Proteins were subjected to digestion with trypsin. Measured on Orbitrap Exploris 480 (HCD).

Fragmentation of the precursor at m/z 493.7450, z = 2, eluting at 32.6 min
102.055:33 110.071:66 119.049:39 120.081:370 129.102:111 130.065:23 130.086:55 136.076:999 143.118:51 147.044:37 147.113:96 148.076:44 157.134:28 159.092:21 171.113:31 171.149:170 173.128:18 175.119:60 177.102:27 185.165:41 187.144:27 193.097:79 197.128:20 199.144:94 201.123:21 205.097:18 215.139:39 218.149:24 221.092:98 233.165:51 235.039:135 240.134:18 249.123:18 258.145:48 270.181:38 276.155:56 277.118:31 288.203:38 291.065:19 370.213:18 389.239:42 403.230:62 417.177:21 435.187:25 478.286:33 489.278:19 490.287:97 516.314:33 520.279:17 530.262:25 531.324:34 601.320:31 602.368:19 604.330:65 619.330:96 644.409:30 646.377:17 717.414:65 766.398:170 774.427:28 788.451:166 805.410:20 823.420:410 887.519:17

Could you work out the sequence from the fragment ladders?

Precursor record: m/z 493.7450 | charge 2+ | neutral mass 985.475 Da.

Reading from the C-terminal end, the y series starts at water plus a proton (19.018):
y1 147.113: +128.095 = K
y2 276.155: +129.042 = E
y3 389.239: +113.084 = L/I
y4 490.287: +101.048 = T
y5 619.330: +129.043 = E
y6 766.398: +147.068 = F
y7 823.420: +57.022 = G
Remaining mass between the last y ion and MH+: 163.06 = Y

Matched peptide: YGFETLEK. Calculated mass: 985.476 Da. The steps do not tell L from I, so the letters chosen there are not shown by the ladders.

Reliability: 0.99
Peaks accounted for:
m/z 102.055: imm E
m/z 120.081: imm F
m/z 129.102: y1-H2O
m/z 130.086: y1-NH3
m/z 136.076: imm Y
m/z 147.113: y1
m/z 177.102: GF-CO internal
m/z 187.144: TL-CO internal
m/z 193.097: a2
m/z 197.128: TL-H2O internal
m/z 205.097: GF internal
m/z 215.139: TL internal
m/z 221.092: b2
m/z 249.123: FE-CO internal
m/z 258.145: y2-H2O
m/z 276.155: y2
m/z 277.118: FE internal
m/z 389.239: y3
m/z 435.187: GFET internal
m/z 490.287: y4
m/z 601.320: y5-H2O
m/z 619.330: y5
m/z 766.398: y6
m/z 805.410: y7-H2O
m/z 823.420: y7